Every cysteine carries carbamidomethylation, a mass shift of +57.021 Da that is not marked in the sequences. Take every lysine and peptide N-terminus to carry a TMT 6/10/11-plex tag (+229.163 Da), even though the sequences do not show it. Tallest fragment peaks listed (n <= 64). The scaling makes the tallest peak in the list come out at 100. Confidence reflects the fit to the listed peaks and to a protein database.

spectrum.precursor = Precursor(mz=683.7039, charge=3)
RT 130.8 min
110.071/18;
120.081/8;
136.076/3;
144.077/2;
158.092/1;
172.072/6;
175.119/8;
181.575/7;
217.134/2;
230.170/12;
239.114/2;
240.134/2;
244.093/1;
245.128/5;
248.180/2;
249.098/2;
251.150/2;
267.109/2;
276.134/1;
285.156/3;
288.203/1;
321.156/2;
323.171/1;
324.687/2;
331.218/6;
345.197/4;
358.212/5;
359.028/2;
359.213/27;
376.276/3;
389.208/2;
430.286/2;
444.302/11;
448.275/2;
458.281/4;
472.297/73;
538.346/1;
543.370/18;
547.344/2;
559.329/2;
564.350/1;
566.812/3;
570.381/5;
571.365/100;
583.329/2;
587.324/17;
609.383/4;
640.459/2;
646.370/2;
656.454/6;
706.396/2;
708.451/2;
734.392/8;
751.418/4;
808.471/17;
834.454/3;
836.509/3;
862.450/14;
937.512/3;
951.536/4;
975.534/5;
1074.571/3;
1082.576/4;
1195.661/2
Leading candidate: DLEFQLHEPFLLYR - confident, 99%
PTMs: only the fixed ones; Formula: C95[13C]4H146N21[15N]O25; Monoisotopic mass: 2048.0934 Da; Share of listed intensity explained: 30%; Bonds covered: 10 of 13; Protein's organism: Mus musculus; Precursor neutral mass: 2048.090 Da; Residues the ladder does not order: P9-F10, L11-Y13
Peak identities:
110.071 imm(H)
120.081 imm(F)
136.076 imm(Y)
158.092 y1-NH3
175.119 y1
230.170 whole tag
321.156 y2-NH3
345.197 b1
358.212 internal PFL
430.286 a2
458.281 b2
559.329 a3
564.350 y4
587.324 b3
706.396 a4
734.392 b4
808.471 y6
834.454 a5
862.450 b5
937.512 y7
975.534 b6
1074.571 y8

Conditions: The sample was prepared from Mus musculus. Experimental condition: strain: C57BL/6J background; material: hippocampus; time: postnatal day 20; extract: total proteome (phospho-enrichment flow-through), high-pH reversed-phase fraction; tmt mix: 5 control and 5 Ndr1/2 double knockout hippocampi; fraction: high-pH fraction 4. Enzyme used for proteolysis: trypsin. For these measurements the instrument was Orbitrap Eclipse and fragmentation was done by HCD.